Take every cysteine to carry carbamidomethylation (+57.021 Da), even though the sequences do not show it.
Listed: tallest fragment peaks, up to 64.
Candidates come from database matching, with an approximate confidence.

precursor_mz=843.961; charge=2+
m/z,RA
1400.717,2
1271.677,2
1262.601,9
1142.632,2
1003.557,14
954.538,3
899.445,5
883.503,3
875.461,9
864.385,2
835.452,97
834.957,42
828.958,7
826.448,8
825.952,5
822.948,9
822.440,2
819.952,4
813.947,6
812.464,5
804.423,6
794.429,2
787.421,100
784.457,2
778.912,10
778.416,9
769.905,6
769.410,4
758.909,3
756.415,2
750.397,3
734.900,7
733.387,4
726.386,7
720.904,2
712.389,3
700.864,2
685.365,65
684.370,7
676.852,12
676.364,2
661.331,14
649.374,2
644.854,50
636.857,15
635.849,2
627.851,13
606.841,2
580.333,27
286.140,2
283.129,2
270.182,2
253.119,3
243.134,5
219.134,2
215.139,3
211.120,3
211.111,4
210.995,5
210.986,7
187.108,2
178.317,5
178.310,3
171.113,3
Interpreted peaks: 835.452 -> p-NH3²⁺, 685.365 -> b13²⁺, 644.854 -> y12²⁺, 834.957 -> p-H2O²⁺, 580.333 -> y11²⁺, 1003.557 -> y10, 627.851 -> b12²⁺, 676.852 -> b13-NH3²⁺, 778.912 -> b15²⁺ isotope, 875.461 -> y9, 778.416 -> b15²⁺, 684.370 -> b6, 734.900 -> b14²⁺, 726.386 -> b14-NH3²⁺, 804.423 -> y8, 769.905 -> b15-NH3²⁺, 812.464 -> b7, 769.410 -> b15-H2O²⁺, 733.387 -> y7, 171.113 -> b2, 883.503 -> b8, 954.538 -> b9, 750.397 -> y14-NH3²⁺, 758.909 -> y14²⁺, 635.849 -> y12-H2O²⁺, 1400.717 -> y13-NH3, 794.429 -> y15²⁺, 676.364 -> y6, 1271.677 -> y12-NH3, 1142.632 -> y11-NH3, 187.108 -> internal VS, 700.864 -> y13-NH3²⁺, 219.134 -> y2, 270.182 -> b3
Suggested sequence: VAVEERKAAGSRDVSL (confidence 99%)
Mods: none
Formula: C70H123N23O25
Monoisotopic mass: 1685.9060 Da
Cleavages seen: 14 of 15
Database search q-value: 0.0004
Species: Homo sapiens
Observed mass: 1685.907 Da
Residues the ladder does not order: S11-R12

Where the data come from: The sample material stems from Homo sapiens. Conditions of this sample: method: Orbitrap Fusion Lumos, chymotrypsin digest, EThcD. Digested with chymotrypsin. Peptide fragmentation: HCD.